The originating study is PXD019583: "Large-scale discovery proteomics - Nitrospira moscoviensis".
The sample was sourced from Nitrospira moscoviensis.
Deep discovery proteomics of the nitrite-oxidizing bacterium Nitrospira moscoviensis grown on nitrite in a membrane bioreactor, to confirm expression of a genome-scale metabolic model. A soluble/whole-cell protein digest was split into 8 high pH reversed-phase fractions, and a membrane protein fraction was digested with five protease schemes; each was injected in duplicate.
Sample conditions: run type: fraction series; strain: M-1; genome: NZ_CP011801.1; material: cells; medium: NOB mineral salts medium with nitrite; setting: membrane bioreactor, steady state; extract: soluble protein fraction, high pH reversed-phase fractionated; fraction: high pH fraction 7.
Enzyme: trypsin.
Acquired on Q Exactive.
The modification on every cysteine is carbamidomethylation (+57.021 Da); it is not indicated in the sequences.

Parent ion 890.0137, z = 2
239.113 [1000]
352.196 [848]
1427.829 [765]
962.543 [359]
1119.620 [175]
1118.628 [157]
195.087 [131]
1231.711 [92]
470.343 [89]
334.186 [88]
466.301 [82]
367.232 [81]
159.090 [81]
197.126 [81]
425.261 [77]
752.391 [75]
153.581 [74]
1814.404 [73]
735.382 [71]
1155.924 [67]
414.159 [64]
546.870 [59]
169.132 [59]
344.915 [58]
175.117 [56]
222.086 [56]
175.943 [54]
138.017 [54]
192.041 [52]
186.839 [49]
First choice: THLPVIGVPIPTEHLR
Posterior probability: 0.99
Molecular formula: C82H135N23O21; Precursor mass error: -4.2 ppm; Bonds covered: 8 of 15; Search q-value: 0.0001; Protein match: N5-carboxyaminoimidazole ribonucleotide mutase (purE, A0A0K2GI72); Protein's organism: Nitrospira moscoviensis; Observed mass: 1778.013 Da; Stretches of unproven order: T1-H2, P4-V5, G7-V8, P9-I10, P11-E13, H14-L15
Fragment matches:
* 169.132 = internal-PV-CO
* 175.117 = y1
* 197.126 = internal-PV
* 239.113 = b2
* 334.186 = b3-H2O
* 352.196 = b3
* 367.232 = internal-PVIG
* 425.261 = y3
* 466.301 = internal-PVIGV
* 735.382 = y6-NH3
* 752.391 = y6
* 962.543 = y8
* 1118.628 = y10
* 1231.711 = y11
* 1427.829 = y13